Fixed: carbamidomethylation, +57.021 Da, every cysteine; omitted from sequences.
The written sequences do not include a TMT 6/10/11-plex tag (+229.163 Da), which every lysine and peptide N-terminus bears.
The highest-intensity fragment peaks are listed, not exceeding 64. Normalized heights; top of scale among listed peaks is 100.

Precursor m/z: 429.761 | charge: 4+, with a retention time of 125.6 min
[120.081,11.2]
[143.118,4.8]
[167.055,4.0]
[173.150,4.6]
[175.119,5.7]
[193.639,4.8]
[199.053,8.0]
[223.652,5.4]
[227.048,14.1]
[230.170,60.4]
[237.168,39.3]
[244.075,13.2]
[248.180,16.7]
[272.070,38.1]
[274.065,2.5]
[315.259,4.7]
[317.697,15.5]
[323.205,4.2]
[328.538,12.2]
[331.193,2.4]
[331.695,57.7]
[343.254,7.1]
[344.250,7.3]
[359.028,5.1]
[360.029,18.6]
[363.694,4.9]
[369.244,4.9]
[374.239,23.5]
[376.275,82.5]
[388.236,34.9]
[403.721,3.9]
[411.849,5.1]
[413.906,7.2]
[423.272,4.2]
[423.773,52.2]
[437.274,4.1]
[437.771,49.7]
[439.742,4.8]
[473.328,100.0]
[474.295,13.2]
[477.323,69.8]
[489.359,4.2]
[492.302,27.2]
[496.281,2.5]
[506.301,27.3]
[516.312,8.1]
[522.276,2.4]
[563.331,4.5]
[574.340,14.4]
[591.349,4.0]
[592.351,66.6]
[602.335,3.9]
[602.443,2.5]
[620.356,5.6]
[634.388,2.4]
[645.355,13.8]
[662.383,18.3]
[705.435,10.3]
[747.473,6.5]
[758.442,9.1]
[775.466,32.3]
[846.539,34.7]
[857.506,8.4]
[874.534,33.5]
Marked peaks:
120.081 → Imm-F
193.639 → b1++
230.170 → intact tag
331.695 → b3++
376.275 → y1
388.236 → b4++
413.906 → b8+++
437.771 → b5++
477.323 → y2
506.301 → b6++
516.312 → b2-NH3
574.340 → y3-H2O
592.351 → y3
620.356 → b8++
634.388 → a3
645.355 → b3-NH3
662.383 → b3
705.435 → y4
747.473 → a4
758.442 → b4-NH3
775.466 → b4
846.539 → a5
857.506 → b5-NH3
874.534 → b5
Sequence: RFELVHIDTK [high, 99%]
Mods: only the fixed ones | Bonds covered: 8 of 9 | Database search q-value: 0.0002 | Protein match: Disheveled-associated activator of morphogenesis 1 (DAAM1, Q9Y4D1) | Taxon: Homo sapiens | Precursor neutral mass: 1715.015 Da | Order taken from the database: F2-E3

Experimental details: Sample origin: Homo sapiens. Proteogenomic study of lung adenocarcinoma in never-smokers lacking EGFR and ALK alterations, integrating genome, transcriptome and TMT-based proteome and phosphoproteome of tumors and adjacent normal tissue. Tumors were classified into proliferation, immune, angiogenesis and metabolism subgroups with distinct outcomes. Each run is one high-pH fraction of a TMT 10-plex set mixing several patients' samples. The sample: material: lung tissue; clinical group: never-smoker lung adenocarcinoma without EGFR or ALK alteration; extract: tryptic peptides, high-pH reversed-phase fraction, global proteome; fraction: 10. Proteolysis: trypsin. Mass spectrometer: Q Exactive. Fragmentation method: HCD.